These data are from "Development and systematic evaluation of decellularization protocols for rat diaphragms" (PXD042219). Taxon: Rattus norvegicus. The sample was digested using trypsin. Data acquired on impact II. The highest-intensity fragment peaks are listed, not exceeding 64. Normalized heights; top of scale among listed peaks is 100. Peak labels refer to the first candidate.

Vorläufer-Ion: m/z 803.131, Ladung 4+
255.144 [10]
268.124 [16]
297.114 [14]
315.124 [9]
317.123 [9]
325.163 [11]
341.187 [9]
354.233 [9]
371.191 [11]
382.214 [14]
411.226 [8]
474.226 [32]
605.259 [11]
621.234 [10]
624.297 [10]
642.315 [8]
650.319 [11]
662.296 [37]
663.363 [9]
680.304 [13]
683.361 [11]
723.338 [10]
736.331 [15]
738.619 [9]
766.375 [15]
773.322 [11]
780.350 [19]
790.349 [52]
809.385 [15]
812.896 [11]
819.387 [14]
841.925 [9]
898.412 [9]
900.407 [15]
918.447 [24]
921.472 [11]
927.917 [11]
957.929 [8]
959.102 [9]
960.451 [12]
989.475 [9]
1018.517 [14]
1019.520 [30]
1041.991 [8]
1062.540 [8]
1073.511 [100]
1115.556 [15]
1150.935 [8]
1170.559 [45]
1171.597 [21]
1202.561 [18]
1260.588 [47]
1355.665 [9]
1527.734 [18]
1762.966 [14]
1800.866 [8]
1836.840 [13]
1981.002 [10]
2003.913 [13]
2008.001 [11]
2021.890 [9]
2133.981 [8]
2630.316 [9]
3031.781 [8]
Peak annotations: 474.226 y4 | 662.296 y6 | 736.331 b9 | 773.322 y7-NH3 | 790.349 y7 | 812.896 b20 2+ | 960.451 y9 | 1073.511 y10 | 1170.559 y11 | 1260.588 b16 | 1527.734 b19 | 1836.840 y19
Call: GGAGPP[+15.9949]GPEGGKGPAGP[+15.9949]PGPP[+15.9949]GTSGPP[+15.9949]GLQGMP[+15.9949]GER
Reliability: 25%
Runners-up: GGAGPPGPEGGKGP[+15.9949]AGPP[+15.9949]GPP[+15.9949]GTSGPP[+15.9949]GLQGMP[+15.9949]GER (5%)
Observed mass: 3208.495 Da